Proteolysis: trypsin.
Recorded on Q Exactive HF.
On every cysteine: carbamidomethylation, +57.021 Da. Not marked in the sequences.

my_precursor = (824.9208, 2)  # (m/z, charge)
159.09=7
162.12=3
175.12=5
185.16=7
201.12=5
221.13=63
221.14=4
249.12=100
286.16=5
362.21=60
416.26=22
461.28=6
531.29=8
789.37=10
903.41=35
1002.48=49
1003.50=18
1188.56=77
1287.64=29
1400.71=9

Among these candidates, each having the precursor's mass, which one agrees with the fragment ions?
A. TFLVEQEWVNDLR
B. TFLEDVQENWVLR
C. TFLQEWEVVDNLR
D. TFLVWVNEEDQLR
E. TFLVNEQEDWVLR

Option: D; peptide: TFLVWVNEEDQLR. Matching the b and y ions to the spectrum gives 7 for A, 5 for B, 5 for C, 12 for D and 7 for E.

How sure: very strong, 99%
Ions assigned:
b(2) 249.12
y(9) 1188.56
a(2) 221.13
b(3) 362.21
y(8) 1002.48
y(7) 903.41
y(10) 1287.64
y(3) 416.26
y(6) 789.37
y(11) 1400.71
y(4) 531.29
imm W 159.09
b(4) 461.28
VW internal 286.16
y(1) 175.12